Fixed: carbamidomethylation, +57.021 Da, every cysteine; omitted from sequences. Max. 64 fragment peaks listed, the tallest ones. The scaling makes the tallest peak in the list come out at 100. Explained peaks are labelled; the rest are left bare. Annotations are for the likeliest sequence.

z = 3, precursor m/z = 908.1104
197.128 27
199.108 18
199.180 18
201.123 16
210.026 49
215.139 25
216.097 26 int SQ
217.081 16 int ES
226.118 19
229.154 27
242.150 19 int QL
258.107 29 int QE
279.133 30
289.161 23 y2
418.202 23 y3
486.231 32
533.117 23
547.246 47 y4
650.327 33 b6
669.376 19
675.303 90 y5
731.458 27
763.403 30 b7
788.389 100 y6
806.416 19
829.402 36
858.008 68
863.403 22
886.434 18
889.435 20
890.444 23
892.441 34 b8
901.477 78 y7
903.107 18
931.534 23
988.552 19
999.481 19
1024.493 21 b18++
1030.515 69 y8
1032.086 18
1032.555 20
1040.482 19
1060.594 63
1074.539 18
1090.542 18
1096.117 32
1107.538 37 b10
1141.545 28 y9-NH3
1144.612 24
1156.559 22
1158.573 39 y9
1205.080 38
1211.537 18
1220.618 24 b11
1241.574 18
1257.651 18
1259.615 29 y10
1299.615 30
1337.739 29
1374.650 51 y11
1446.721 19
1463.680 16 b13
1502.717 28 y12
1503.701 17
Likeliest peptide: TKDFSALESQLQDTQELLQEENR
Confidence in the match: near certain, 99%
Modified residues: none; Molecular formula: C114H184N32O45; Error: +0.0 ppm; Backbone bonds with an ion: 15 of 22; Source protein: Myosin-9 (MYH9, P35579); Organism: Homo sapiens; Order not fixed by the main ion series: T1-A6, S9-Q10, N22-R23

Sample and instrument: The sample material stems from Homo sapiens. Sample details: material: lung tissue; clinical group: lung adenocarcinoma tumor; method: nanoLC-MS/MS, Q Exactive Plus, data-dependent, label-free. The fragments were produced by HCD.